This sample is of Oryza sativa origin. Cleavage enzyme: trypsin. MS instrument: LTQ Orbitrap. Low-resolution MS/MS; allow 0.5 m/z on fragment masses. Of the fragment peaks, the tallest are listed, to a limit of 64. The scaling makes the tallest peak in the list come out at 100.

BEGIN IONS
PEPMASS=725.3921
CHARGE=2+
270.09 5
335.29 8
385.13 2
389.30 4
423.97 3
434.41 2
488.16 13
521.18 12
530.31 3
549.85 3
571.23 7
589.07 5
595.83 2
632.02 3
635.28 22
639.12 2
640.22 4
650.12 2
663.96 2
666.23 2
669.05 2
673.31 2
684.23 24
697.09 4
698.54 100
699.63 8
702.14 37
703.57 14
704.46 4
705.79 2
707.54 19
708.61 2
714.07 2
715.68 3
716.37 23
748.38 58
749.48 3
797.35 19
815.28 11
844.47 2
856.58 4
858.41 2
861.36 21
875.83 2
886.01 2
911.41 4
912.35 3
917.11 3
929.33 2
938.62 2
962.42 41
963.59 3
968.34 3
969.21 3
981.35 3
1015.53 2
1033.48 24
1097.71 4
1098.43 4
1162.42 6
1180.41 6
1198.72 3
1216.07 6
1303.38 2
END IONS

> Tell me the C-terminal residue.
Residue: lysine (K).

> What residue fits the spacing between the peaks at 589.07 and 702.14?
A residue mass of 113.08, that of leucine or isoleucine (L/I), matches the observed gap of 113.07.

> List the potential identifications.
GPDFATIINSVTSK
Assignment confidence: 99%
Alternatives: none found

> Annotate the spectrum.
y7 748.38
y9 962.42
b7 702.14
b7-H2O 684.23
y10 1033.48
prec-H2O 2+ 716.37
y6 635.28
y8 861.36
b8-H2O 797.35
b5 488.16
y5 521.18
b8 815.28
b6-H2O 571.23
y11 1180.41
b6 589.07
b3 270.09
b11-NH3 1098.43
b9-H2O 911.41
y7 isotope 749.48
y9 isotope 963.59
b9 929.33
y10-H2O 1015.53
y8-NH3 844.47

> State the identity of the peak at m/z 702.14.
The signal at m/z 702.14 corresponds to b7, namely the first 7 residues (GPDFATI), charge 1+.